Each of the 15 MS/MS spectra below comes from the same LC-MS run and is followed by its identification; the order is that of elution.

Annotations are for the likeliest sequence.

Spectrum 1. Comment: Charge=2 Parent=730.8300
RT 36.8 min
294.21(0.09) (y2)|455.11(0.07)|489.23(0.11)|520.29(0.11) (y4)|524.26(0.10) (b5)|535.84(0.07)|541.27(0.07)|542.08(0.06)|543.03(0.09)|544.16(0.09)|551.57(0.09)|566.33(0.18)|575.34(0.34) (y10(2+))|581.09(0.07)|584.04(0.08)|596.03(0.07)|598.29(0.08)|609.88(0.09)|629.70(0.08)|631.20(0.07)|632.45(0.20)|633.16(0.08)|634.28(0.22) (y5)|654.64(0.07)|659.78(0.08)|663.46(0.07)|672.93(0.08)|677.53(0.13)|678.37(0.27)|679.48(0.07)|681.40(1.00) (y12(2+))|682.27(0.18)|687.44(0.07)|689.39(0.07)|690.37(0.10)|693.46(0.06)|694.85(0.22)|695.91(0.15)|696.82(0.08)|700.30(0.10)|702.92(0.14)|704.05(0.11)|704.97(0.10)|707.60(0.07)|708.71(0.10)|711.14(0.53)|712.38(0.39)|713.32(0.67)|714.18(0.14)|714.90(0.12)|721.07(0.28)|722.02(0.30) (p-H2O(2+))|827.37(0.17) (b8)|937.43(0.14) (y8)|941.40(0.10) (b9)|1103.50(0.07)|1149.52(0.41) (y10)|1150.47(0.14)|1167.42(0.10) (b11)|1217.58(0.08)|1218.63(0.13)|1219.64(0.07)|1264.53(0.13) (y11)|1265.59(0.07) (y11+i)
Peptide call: VPDPDSTDNPEFK (secure)
Cleavages seen: 7 of 12

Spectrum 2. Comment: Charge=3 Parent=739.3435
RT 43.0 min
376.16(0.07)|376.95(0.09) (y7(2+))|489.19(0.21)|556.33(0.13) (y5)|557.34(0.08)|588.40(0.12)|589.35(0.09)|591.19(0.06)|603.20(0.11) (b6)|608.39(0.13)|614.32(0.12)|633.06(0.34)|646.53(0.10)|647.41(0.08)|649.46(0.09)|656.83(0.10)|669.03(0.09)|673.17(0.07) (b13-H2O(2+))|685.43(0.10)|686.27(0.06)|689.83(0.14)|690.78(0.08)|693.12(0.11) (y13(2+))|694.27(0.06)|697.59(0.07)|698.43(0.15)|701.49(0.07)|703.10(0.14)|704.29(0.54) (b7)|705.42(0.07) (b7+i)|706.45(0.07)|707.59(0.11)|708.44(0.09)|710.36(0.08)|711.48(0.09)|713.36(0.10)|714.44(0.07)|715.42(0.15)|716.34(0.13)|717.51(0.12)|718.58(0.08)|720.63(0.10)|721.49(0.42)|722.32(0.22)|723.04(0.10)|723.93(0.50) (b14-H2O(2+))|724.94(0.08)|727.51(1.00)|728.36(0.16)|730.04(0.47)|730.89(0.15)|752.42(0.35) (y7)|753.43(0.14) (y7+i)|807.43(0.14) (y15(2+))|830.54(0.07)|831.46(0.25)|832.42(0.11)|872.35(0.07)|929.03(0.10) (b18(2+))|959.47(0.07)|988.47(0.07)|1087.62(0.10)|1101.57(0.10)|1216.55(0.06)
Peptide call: SDEAAETQAEDESTPVPVVNK (probable)
Cleavages seen: 6 of 20

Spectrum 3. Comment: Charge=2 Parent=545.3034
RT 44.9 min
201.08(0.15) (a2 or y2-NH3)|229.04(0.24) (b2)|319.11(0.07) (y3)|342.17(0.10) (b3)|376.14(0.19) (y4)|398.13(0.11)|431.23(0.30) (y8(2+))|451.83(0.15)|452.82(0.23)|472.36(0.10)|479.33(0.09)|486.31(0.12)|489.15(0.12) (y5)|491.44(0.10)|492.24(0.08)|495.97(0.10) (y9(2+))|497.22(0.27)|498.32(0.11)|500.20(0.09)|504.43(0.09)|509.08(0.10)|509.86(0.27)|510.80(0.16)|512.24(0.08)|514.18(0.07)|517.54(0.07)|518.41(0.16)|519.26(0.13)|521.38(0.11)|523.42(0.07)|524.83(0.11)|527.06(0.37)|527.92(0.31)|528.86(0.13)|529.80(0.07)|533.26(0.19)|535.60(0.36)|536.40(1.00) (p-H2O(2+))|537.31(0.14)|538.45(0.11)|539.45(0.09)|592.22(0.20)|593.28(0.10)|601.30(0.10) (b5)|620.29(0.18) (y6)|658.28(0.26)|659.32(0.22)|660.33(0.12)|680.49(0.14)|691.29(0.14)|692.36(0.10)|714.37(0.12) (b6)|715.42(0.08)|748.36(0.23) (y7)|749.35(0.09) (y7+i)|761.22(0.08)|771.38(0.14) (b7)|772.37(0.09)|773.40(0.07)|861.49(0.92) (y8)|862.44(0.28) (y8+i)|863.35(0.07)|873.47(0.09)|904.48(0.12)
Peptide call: VELQMLGTAK (secure)
Cleavages seen: 7 of 9

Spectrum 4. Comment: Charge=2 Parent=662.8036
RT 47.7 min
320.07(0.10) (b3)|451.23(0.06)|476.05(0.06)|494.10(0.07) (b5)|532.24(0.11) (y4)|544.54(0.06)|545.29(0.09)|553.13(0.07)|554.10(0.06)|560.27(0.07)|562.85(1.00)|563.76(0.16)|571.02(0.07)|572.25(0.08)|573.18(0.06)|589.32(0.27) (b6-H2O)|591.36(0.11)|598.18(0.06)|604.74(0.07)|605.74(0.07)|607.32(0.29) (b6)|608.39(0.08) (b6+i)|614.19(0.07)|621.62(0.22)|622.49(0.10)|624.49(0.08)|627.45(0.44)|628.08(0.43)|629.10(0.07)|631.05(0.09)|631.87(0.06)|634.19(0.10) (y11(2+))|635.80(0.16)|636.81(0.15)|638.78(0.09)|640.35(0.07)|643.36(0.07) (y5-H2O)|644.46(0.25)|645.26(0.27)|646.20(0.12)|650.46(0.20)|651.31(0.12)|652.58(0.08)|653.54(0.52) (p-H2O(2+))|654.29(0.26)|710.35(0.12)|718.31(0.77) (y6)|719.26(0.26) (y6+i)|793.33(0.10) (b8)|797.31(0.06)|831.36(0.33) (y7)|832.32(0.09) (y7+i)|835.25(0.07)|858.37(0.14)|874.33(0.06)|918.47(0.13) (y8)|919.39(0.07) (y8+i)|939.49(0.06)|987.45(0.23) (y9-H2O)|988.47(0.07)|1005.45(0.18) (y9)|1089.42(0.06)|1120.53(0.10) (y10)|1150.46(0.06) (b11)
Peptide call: GFDSSLGEDEIR (secure)
Cleavages seen: 8 of 11

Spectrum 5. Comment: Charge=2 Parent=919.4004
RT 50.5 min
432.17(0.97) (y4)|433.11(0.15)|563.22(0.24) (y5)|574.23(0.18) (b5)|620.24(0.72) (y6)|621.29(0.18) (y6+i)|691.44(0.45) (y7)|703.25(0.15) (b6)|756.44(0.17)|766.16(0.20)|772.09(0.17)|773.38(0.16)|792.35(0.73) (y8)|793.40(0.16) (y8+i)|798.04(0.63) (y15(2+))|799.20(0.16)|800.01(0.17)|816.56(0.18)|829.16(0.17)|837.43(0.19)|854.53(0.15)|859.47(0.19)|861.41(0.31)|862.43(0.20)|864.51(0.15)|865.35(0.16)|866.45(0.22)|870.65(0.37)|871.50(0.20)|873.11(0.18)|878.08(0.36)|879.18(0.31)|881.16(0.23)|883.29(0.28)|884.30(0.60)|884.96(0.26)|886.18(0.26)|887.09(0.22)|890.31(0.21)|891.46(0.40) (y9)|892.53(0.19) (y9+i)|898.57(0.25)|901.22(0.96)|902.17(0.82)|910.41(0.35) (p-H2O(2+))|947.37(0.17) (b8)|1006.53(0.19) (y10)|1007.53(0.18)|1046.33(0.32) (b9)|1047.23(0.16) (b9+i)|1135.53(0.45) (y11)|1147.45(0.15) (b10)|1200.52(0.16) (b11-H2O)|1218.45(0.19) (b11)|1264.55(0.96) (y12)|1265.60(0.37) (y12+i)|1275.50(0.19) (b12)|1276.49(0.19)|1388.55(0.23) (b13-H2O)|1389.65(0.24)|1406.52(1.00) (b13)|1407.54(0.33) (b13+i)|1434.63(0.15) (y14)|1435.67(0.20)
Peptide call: NEC[Carbamidomethyl]GIEEDVTAGMPSTK (secure)
Cleavages seen: 11 of 16

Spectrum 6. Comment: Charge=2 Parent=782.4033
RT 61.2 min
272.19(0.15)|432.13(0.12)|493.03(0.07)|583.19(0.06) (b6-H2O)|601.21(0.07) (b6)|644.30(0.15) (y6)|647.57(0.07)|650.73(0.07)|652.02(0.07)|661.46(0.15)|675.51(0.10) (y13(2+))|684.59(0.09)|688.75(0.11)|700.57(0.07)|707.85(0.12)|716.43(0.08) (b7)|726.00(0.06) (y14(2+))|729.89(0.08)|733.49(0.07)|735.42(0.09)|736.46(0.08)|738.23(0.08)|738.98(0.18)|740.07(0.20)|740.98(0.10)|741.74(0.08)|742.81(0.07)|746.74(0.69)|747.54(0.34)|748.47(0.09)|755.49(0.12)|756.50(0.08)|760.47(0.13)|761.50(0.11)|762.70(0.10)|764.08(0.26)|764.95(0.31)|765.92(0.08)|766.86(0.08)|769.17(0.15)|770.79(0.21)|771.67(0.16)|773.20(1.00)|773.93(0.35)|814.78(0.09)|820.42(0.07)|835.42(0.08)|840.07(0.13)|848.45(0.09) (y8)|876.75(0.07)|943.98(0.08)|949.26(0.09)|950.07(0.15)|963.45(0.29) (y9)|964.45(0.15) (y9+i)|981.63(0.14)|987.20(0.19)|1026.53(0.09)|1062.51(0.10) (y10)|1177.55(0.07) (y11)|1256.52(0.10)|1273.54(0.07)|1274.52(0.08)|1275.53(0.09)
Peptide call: ITATDVDGFANALQK (secure)
Cleavages seen: 7 of 14

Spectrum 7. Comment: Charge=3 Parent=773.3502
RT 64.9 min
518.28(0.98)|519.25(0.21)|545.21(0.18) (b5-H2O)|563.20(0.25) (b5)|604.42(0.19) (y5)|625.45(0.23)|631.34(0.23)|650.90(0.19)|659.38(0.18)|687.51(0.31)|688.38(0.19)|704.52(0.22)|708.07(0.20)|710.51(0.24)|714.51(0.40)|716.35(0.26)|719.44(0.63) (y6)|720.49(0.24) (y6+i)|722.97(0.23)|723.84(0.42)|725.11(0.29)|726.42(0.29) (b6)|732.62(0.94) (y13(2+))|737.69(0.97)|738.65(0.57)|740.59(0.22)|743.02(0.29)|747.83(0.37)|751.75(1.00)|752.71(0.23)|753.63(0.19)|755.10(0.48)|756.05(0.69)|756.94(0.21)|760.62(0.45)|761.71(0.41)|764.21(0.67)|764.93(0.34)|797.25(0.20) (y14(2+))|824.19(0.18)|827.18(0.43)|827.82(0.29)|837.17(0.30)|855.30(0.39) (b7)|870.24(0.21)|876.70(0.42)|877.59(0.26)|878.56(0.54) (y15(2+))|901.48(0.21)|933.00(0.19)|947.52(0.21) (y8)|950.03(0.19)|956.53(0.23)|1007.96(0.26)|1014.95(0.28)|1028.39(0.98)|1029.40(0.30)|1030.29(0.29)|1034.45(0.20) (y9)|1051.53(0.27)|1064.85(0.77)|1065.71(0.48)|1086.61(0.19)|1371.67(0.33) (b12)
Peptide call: FTENAYEGPQFSDLDESLQK (probable)
Cleavages seen: 7 of 19

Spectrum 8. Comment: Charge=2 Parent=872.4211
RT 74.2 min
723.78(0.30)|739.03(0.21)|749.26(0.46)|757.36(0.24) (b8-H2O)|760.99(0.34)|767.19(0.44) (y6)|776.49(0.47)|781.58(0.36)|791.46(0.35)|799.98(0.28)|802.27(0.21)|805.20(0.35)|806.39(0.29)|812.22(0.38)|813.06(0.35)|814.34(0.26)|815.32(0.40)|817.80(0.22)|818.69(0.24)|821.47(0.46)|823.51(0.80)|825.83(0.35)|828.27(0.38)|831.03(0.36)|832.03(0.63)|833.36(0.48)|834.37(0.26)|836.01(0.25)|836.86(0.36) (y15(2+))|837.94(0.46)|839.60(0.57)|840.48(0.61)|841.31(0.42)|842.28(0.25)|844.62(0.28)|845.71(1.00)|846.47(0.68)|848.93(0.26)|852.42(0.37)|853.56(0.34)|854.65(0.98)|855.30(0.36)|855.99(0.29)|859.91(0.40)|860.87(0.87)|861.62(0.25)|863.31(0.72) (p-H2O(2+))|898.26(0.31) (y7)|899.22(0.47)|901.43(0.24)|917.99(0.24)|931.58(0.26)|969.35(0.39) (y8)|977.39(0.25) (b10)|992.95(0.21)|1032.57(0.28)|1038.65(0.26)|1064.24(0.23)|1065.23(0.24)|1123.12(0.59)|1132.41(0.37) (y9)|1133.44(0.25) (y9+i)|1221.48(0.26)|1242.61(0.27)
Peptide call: AALTALAYAMNDEFSR (probable)
Cleavages seen: 5 of 15

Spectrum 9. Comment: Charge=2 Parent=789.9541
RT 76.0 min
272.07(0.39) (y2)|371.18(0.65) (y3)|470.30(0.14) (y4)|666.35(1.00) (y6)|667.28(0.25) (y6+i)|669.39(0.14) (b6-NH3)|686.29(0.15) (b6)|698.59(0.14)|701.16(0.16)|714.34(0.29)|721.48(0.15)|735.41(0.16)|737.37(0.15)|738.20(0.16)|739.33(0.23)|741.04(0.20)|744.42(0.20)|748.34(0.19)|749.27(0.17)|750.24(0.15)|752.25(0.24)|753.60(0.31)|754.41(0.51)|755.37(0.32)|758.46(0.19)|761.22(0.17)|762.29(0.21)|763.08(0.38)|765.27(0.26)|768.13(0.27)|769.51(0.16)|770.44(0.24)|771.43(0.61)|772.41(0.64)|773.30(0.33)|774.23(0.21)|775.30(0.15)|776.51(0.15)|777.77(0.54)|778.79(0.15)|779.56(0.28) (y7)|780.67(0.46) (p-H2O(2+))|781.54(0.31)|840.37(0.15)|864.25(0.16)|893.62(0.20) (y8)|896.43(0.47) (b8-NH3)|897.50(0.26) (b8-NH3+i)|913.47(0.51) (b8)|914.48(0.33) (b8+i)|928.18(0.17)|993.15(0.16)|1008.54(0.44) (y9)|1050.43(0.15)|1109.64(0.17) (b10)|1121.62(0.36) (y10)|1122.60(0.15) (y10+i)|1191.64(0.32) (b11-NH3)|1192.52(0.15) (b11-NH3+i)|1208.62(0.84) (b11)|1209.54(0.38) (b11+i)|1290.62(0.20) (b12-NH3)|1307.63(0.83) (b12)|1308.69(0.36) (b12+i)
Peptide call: VNMILDNLPVVVPR (secure)
Cleavages seen: 8 of 13

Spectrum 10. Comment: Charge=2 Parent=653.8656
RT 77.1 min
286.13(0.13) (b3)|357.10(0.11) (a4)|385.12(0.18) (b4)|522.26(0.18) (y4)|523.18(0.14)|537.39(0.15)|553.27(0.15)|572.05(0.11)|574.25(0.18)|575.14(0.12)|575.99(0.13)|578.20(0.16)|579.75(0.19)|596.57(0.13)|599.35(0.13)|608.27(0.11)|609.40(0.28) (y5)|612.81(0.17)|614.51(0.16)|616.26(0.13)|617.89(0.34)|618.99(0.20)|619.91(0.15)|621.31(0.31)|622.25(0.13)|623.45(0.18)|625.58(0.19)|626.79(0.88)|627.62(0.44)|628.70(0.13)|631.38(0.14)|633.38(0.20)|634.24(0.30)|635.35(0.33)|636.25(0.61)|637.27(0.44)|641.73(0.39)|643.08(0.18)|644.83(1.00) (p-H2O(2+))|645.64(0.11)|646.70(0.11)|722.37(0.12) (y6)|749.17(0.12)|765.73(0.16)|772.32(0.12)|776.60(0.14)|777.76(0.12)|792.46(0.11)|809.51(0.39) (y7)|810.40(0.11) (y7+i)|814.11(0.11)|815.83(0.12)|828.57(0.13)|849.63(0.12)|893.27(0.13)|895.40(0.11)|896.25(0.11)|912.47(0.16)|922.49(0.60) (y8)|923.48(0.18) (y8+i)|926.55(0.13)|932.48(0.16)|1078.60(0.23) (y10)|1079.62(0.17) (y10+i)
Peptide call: VEGVISLSDIFK (secure)
Cleavages seen: 7 of 11

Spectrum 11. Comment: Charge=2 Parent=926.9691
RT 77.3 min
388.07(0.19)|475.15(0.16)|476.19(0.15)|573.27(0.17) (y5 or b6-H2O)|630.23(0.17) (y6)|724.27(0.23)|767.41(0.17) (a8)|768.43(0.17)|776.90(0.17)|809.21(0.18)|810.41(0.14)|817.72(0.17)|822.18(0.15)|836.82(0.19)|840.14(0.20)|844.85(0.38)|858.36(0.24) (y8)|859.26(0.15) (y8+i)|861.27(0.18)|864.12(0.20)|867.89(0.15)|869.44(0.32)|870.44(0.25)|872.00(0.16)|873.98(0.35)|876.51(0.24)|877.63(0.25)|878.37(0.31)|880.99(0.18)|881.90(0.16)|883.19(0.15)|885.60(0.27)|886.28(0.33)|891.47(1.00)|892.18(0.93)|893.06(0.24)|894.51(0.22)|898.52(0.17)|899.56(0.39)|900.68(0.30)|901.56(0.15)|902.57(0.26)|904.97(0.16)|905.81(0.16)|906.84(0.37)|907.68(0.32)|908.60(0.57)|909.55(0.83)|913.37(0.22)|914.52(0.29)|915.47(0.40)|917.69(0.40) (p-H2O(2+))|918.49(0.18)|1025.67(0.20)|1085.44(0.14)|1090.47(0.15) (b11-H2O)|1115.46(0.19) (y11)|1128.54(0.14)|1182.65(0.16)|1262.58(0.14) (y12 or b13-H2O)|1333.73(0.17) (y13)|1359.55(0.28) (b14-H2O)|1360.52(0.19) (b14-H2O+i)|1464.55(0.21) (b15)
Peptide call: EAATFAFGSILDGPSLEK (probable)
Cleavages seen: 5 of 17

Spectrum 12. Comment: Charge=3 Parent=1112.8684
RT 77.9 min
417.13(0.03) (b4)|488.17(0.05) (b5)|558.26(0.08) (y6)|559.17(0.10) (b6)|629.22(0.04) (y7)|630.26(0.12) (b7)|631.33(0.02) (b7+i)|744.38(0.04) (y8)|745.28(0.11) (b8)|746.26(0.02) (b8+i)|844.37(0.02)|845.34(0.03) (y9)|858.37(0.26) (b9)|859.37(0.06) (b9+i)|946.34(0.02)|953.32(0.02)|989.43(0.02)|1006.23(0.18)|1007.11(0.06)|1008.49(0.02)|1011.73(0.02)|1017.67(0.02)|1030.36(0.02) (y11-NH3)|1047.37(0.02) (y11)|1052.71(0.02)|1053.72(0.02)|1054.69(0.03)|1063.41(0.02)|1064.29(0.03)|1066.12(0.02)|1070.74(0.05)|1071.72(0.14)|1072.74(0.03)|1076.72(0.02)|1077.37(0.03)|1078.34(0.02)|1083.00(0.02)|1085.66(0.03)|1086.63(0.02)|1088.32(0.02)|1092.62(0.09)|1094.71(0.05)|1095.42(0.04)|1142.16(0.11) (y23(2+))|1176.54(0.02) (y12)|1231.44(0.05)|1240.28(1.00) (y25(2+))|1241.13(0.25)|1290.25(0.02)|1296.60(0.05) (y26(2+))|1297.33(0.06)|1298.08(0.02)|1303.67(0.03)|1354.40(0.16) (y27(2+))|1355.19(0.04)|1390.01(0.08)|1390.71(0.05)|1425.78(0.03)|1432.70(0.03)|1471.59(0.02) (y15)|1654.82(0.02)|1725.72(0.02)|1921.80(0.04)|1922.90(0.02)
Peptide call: [Acetyl]-STDAAAADIPVPQVEATADPVVETTTDAPAGDAK (probable)
Cleavages seen: 14 of 33

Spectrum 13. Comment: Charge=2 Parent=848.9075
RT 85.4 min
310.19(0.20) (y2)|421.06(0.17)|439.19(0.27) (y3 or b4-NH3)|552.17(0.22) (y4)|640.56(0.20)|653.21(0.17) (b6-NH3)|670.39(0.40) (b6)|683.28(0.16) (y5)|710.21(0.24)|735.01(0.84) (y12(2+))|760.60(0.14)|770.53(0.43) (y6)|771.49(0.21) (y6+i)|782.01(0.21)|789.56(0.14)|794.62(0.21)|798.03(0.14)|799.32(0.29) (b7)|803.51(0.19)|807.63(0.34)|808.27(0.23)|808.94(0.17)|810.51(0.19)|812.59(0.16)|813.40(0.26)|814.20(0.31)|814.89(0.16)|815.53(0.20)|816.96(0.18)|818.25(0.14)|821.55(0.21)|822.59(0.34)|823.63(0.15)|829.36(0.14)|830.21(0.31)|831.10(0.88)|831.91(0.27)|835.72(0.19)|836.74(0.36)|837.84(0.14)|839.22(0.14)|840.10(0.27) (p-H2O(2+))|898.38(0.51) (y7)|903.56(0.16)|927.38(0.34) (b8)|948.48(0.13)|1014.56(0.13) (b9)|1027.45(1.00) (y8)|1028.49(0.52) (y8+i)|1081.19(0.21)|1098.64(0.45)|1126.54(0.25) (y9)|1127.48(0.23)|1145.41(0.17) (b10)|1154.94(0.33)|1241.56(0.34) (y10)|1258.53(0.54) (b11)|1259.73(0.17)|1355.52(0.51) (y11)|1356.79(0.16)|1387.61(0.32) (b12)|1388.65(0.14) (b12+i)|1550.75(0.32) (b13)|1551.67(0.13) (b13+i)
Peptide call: DLLNDVEQSMIEYK (secure)
Cleavages seen: 12 of 13

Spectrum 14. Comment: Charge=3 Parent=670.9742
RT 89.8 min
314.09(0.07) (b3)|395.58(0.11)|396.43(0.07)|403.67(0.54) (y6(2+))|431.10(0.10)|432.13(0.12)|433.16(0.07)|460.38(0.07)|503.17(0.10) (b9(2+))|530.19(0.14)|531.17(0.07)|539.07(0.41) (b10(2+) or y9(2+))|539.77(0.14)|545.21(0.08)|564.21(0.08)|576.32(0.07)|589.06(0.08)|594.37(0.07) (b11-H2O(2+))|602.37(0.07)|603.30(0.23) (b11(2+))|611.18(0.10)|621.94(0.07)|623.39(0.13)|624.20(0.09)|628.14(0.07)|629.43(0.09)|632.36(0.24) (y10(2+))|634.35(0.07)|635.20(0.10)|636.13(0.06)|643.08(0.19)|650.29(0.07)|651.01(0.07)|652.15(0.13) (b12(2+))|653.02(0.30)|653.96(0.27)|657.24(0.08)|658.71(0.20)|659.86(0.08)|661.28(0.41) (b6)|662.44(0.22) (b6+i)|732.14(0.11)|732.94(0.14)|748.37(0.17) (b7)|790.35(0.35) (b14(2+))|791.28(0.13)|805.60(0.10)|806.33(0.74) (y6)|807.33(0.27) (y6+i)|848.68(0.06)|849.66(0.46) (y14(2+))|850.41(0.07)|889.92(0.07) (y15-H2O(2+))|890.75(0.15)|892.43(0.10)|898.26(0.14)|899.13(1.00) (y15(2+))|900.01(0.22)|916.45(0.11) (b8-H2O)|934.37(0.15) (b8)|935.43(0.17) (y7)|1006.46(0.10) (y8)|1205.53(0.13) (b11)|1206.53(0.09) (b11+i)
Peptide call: DVVSFLSWAAEPEM[Oxidation]EER (secure)
Cleavages seen: 10 of 16

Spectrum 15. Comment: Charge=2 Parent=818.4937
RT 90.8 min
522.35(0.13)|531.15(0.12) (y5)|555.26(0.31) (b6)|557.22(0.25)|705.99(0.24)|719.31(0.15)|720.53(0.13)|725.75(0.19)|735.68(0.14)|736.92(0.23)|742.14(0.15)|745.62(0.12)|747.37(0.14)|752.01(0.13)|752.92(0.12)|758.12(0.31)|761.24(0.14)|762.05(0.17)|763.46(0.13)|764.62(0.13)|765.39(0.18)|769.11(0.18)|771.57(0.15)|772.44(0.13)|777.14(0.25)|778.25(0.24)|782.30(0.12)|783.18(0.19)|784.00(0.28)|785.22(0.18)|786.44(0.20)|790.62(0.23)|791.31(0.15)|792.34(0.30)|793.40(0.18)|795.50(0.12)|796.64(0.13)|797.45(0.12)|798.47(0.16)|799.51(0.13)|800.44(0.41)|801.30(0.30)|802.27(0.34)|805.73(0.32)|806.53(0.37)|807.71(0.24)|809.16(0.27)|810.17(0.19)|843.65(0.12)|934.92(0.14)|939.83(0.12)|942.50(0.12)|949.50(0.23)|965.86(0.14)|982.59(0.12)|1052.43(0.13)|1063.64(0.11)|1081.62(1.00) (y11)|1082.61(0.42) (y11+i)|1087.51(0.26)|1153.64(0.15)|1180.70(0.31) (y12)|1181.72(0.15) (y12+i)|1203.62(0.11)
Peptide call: DAIGVVPGLAVILVGSR (probable)
Cleavages seen: 3 of 16

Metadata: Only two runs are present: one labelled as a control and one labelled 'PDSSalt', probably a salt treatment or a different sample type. Cleaved with trypsin. Fragmentation method: CID. Fragment tolerance: 0.5 m/z.